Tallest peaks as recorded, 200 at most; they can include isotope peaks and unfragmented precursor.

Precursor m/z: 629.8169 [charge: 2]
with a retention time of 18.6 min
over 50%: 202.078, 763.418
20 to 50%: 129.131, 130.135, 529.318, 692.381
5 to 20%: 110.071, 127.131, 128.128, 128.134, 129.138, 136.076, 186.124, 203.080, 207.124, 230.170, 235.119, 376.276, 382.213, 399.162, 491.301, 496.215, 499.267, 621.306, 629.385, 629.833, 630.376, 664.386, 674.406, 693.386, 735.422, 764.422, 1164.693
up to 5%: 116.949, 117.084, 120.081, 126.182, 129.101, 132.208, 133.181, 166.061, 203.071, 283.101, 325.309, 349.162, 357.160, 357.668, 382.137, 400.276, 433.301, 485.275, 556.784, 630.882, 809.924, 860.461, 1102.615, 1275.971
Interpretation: [TMT6plex]-GIEYAPHNE
P(correct): 0.99
Modifications: a TMT 6/10/11-plex tag on the N-terminus; Molecular formula: C53[13C]4H84N13[15N]O18; Monoisotopic mass: 1257.6193 Da; Explained intensity: 60%; Backbone bonds with an ion: 6 of 8; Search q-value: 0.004; Specificity: one end was not made by the enzyme
Ions assigned:
763.418 b5
692.381 b4
130.135 reporter
529.318 b3
129.131 reporter
207.124 int. PH-CO
128.128 reporter
129.138 reporter
235.119 int. PH
110.071 imm. H
127.131 reporter
128.134 reporter
230.170 tag ion
496.215 y4
735.422 a5
136.076 imm. Y
664.386 a4
764.422 b5+i
399.162 y3
621.306 prec-NH3^2
693.386 b4+i
499.267 b7^2
400.276 b2
349.162 int. PHN
382.137 y3-NH3

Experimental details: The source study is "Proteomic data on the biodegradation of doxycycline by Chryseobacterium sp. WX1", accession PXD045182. The sample derives from Chryseobacterium sp. P567. Experimental condition: strain: WX1; material: cells; time: 24 h; medium: doxycycline degradation medium. Digestion protease: trypsin. The fragmentation method was HCD, and the measurements were made on Orbitrap Exploris 480.